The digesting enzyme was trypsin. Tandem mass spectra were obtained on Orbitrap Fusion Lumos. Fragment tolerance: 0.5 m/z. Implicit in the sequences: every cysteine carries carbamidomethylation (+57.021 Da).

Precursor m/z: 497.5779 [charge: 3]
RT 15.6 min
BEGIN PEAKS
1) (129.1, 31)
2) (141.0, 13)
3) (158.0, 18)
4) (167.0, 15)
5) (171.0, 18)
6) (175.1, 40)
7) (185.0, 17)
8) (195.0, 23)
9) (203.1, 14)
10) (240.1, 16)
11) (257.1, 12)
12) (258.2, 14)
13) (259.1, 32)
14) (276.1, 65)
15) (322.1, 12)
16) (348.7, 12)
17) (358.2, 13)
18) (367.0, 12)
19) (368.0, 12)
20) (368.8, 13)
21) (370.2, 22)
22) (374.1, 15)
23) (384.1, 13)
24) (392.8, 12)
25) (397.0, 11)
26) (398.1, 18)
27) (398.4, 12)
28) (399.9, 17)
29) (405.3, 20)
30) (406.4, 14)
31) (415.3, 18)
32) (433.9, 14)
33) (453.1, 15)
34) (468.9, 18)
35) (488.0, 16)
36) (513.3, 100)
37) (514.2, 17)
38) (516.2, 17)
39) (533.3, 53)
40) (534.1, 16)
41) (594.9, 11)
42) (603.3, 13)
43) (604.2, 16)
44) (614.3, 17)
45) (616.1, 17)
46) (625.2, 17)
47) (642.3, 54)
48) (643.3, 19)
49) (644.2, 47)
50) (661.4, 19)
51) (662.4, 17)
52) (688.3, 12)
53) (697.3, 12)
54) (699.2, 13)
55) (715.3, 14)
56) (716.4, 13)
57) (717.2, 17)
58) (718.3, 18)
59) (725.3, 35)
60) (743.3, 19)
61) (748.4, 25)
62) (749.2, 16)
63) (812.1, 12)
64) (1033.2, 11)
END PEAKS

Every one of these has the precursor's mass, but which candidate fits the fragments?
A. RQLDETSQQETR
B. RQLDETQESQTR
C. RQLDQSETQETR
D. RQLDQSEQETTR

A = RQLDETSQQETR. Count the b and y ions that match: 15 for A, 10 for B, 9 for C and 6 for D.

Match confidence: almost certain, 99%
What each peak is:
  175.1 y1
  276.1 y2
  405.3 y3
  203.1 y3^2
  533.3 y4
  661.4 y5
  748.4 y6
  513.3 b4
  642.3 b5
  743.3 b6
  258.2 y2-18
  129.1 a1
  370.2 a3
  614.3 a5
  257.1 a2 or b4^2
  514.2 b4+i
  534.1 y4+i
  749.2 y6+i